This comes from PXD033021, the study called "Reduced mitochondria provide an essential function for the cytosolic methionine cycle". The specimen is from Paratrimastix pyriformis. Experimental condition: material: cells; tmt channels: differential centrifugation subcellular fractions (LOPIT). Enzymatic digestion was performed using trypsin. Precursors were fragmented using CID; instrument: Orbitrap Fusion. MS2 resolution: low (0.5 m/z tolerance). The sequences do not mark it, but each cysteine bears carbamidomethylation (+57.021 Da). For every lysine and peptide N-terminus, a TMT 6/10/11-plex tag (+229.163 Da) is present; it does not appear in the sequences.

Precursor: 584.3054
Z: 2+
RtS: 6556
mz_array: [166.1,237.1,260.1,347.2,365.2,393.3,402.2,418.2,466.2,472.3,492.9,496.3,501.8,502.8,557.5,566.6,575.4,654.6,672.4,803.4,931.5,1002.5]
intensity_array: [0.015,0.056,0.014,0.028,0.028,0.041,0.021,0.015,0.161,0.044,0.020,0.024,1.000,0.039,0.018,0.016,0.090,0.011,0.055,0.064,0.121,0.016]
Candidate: NQLSMQAF
Certainty: 99%
Molecular formula: C48[13C]4H83N12[15N]O15S | Calculated monoisotopic mass: 1166.5957 Da | Precursor error: +0.5 ppm | Explained intensity: 29% | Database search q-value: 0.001 | From protein: Ubiquitinconjugating enzyme subfamily protein (PAPYR_6789, A0ABQ8UK41) | Organism: Paratrimastix pyriformis | Measured neutral mass: 1166.596 Da
What each peak is:
ion	m/z
y1	166.1
y2	237.1
y3	365.2
y4	496.3
b2	472.3
b4	672.4
b5	803.4
b6	931.5
b7	1002.5
y3-H2O	347.2
precursor-H2O²⁺	575.4